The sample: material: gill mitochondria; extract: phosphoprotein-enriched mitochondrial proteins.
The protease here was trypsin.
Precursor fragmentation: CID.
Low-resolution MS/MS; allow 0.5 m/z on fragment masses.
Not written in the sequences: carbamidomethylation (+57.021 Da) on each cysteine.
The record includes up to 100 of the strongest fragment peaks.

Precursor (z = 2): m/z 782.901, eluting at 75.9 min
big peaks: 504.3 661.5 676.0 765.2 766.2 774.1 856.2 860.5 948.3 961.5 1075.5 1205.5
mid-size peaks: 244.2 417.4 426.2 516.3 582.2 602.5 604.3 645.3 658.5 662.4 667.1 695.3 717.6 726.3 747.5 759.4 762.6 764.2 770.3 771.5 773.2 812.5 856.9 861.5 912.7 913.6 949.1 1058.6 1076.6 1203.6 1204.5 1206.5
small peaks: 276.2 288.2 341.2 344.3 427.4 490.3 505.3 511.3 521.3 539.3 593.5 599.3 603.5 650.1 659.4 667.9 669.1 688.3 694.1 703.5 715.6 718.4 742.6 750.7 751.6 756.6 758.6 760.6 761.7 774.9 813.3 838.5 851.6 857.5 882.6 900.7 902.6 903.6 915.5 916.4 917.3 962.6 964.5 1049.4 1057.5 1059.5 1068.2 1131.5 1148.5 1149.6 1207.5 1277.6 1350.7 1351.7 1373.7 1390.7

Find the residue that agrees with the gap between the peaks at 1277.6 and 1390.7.
The spacing of 113.1 matches leucine or isoleucine (L/I), whose residue mass is 113.1.

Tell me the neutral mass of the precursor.
By the relation M = (m/z − 1.00728) × 2, M is 1563.787 Da.

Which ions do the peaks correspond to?
y2 = 288.2; y3 = 417.4; y4 = 516.3; y5 = 645.3; y6 = 759.4; y7 = 860.5; y8 = 961.5; y9 = 1075.5; y10 = 1203.6; y10++ = 602.5; y11 = 1350.7; y11++ = 676.0; b4 = 490.3; b5 = 604.3; b9 = 1049.4; b10 = 1148.5; b11 = 1277.6; b12 = 1390.7; y9-H2O = 1057.5; y10-H2O++ = 593.5; b3-H2O = 344.3; b6-NH3 = 688.3; b8-NH3 = 903.6; b10-NH3 = 1131.5; b12-NH3 = 1373.7; p-H2O++ = 774.1; y6 M+1 = 760.6; y7 M+1 = 861.5; y8 M+1 = 962.6; y9 M+1 = 1076.6; b10 M+1 = 1149.6; y11 M+1 = 1351.7

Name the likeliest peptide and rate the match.
ITFQNTTNEVELR
Probability: 99%